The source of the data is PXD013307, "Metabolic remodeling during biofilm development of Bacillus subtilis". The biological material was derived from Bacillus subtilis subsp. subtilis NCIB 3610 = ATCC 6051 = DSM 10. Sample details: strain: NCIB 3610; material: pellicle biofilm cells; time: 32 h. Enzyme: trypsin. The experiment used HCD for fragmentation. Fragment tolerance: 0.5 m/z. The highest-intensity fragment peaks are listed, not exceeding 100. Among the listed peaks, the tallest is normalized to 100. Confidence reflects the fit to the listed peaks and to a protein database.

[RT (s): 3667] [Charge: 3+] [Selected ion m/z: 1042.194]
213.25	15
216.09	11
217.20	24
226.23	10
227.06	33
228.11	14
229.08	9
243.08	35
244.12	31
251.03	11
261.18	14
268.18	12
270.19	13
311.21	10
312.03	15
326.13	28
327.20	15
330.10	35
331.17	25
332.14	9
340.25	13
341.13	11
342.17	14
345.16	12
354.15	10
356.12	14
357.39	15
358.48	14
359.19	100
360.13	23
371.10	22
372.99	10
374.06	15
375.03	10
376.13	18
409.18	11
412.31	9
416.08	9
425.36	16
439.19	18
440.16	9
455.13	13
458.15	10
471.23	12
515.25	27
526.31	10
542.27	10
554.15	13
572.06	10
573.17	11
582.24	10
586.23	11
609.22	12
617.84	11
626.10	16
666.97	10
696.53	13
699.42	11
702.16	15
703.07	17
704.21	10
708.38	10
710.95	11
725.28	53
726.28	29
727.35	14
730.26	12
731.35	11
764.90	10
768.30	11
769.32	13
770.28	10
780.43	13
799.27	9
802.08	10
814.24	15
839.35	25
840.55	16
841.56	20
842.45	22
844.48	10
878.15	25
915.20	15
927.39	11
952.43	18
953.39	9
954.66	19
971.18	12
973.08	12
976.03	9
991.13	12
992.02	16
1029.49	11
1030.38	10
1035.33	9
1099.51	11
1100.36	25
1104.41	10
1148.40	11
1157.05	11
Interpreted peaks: 359.19 = y3 +PSR, 458.15 = y4 +V, 515.25 = y5 +G, 725.28 = y7 +PL, 839.35 = y8 +N, 952.43 = y9 +L, 1099.51 = y10 +M[Oxidation], 769.32 = y14 2+, 954.66 = y18 2+, 227.06 = b2 +IL, 582.24 = b5 +PEE, 1104.41 = b9, 360.13 = y3 13C, 726.28 = y7 13C, 840.55 = y8 13C, 953.39 = y9 13C
Proposed peptide: ILPEEDM[Oxidation]PYLPDGTPIDIM[Oxidation]LNPLGVPSR
Confidence: 0.90
PTMs: oxidation on M7 and oxidation on M19
Calculated monoisotopic mass: 3123.5508 Da
Explained intensity: 26%
From protein: DNA-directed RNA polymerase subunit beta (rpoB, P37870)
Location: 938-965
Taxon: Bacillus subtilis
Order taken from the database: P3-E5, D6-Y9, P11-T14, P15-I18, P22-L23, P26-R28